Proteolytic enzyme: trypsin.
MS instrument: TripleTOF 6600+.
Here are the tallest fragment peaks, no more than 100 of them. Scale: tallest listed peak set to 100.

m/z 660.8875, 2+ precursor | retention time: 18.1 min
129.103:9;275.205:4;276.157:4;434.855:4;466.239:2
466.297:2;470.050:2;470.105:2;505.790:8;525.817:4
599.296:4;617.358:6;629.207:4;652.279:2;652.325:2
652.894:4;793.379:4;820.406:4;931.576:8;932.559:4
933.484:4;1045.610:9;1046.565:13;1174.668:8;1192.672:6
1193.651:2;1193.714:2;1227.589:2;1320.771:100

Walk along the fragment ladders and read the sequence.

Since the precursor at m/z 660.8875 has charge 2+, its neutral mass is 1319.760 Da.

Take water plus a proton (19.018) as the start and read the y series from the C-terminus:
y2 275.205: +256.187 = tentatively K + K
y(n) 931.576: +656.371 = a stretch of undetermined residues
y(n) 1045.610: +114.034 = N
y(n) 1192.672: +147.062 = F
How far from the last y ion to MH+? 128.10 = K

b series from the N-terminal end, starting value H+ (1.007):
b(n) 820.406: +819.399 = a stretch of undetermined residues
b(n) 933.484: +113.078 = L/I
b(n) 1046.565: +113.081 = L/I
b(n) 1174.668: +128.103 = K
Last b ion to whole peptide (MH+, less water): 128.09 = K

Across the two ladders, b 820.406 to the complement of y 931.576: 430.21 = a stretch of undetermined residues

Combined: KFN<gap 430.21>LLKK. These steps give only the mass of each gap. I and L are not distinguished.

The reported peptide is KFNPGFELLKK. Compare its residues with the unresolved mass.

430.21: PGFE, 430.185 by calculation
Calculated mass 1319.760 Da; observed 1319.760 Da.

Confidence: 99%
Fragment ions:
| m/z | ion |
|---|---|
| 275.205 | y2 |
| 931.576 | y8 |
| 1045.610 | y9 |
| 1192.672 | y10 |
| 820.406 | b7 |
| 933.484 | b8 |
| 1046.565 | b9 |
| 1174.668 | b10 |
| 129.103 | y1-H2O |
| 1320.771 | p |